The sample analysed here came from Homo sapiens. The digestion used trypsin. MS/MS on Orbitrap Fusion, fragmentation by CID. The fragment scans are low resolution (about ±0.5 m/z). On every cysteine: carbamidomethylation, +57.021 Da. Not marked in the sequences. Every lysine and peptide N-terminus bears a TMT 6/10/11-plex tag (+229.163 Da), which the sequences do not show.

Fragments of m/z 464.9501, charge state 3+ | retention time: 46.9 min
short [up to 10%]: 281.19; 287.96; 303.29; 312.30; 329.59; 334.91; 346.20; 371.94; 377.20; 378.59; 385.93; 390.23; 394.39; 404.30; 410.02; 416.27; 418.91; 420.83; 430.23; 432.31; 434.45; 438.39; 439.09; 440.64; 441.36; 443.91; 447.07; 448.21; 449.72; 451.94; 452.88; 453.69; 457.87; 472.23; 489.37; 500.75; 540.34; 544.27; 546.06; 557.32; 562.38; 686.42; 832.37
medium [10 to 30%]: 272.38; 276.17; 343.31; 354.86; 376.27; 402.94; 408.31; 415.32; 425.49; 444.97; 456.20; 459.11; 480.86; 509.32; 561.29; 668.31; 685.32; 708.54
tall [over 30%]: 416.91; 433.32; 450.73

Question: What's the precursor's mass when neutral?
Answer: 1391.828 Da [(m/z − 1.00728) × 3].

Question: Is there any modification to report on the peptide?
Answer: Nope.

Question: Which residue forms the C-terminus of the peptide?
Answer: Residue: lysine (K).

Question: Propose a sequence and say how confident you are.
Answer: GLREFQGK (prob. 0.99)

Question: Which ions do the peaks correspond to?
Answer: 343.31 b4++, 354.86 y4++, 376.27 y1+, 377.20 y1+ M+1, 415.32 y2-H2O+, 416.91 b5++, 433.32 y2+, 434.45 y2+ M+1, 459.11 precursor-H2O+++, 480.86 b6++, 509.32 b7++, 561.29 y3+, 562.38 y3+ M+1, 685.32 b4+, 686.42 b4+ M+1, 708.54 y4+, 832.37 b5+

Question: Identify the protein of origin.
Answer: Tripartite motif-containing protein 26 (TRIM26, Q12899), residues 296 to 303.

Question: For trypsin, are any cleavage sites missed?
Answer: 1, on the C-terminal side of R3.

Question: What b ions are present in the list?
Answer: b4, b5, b6 and b7.